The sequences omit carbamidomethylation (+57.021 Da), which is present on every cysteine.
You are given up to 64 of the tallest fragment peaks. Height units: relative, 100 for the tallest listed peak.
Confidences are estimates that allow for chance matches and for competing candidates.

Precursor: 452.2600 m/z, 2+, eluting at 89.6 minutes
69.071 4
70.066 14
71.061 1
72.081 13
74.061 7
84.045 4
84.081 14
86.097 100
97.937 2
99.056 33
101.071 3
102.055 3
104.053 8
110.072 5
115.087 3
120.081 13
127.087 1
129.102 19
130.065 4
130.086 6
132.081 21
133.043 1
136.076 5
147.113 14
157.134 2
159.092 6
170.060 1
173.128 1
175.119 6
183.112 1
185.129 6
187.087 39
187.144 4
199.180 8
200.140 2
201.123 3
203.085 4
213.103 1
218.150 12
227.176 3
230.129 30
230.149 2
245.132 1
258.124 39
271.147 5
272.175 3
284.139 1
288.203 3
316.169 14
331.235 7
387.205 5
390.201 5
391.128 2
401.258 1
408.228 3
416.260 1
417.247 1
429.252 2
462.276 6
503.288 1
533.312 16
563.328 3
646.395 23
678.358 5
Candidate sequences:
- AWIAMLAK [high]
Modifications: none; Molecular formula: C43H70N10O9S; Precursor mass error: +0.7 ppm; Backbone bonds with an ion: 6 of 7; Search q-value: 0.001; Protein match: Glutathione S-transferase omega (NEMVEDRAFT_v1g83876, A7RJG9); Protein's organism: Nematostella vectensis; Precursor neutral mass: 902.505 Da; Residues whose order the peaks leave open: A1-W2
Peak identities: K-NH3 immonium 84.081; L/I immonium 86.097; M immonium 104.053; y1-H2O 129.102; y1-NH3 130.086; y1 147.113; internal IA-CO 157.134; W immonium 159.092; internal IA 185.129; y2-H2O 200.140; y2-NH3 201.123; internal AM 203.085; y2 218.150; a2 230.129; internal ML 245.132; b2 258.124; internal IAM 316.169; y3 331.235; internal AMLA 387.205; y7-NH3²⁺ 408.228; internal IAML 429.252; y4 462.276; y5 533.312; y6 646.395

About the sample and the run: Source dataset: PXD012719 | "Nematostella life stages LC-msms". The sample was sourced from Nematostella vectensis. The digestion used trypsin. The fragmentation method was HCD, and the measurements were made on Q Exactive.